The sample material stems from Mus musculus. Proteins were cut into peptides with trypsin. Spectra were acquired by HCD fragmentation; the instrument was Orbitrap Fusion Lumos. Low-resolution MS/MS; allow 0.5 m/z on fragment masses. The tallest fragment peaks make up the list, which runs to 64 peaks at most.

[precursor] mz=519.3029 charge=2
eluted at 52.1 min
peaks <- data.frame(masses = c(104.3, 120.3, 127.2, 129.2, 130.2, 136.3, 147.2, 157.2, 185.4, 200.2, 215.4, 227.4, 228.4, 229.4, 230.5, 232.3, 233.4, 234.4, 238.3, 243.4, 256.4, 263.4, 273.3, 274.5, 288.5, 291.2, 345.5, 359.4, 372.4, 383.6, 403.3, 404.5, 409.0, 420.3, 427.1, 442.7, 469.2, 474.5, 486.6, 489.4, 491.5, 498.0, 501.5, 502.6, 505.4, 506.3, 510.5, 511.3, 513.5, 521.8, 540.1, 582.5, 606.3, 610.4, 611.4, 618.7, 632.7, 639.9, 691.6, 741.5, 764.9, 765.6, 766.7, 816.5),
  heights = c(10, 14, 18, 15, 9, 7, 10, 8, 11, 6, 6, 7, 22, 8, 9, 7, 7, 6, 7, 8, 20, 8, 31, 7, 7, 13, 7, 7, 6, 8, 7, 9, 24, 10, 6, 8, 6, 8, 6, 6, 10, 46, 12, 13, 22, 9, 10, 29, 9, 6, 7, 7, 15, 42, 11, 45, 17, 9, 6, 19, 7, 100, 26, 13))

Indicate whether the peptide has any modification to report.
Yes, record carbamylation on K2.

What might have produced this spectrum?
* TK[+43.0058]FLTLGSK - good

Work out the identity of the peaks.
120.3  imm. F
129.2  y1-H2O
147.2  y1
256.4  b2-NH3
273.3  b2
291.2  y3
383.6  y7²⁺
403.3  b3-NH3
404.5  y4
420.3  b3
469.2  y8²⁺
505.4  y5
506.3  y5 isotope
510.5  precursor-H2O²⁺
618.7  y6
765.6  y7
766.7  y7 isotope

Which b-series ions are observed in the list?
b2 and b3.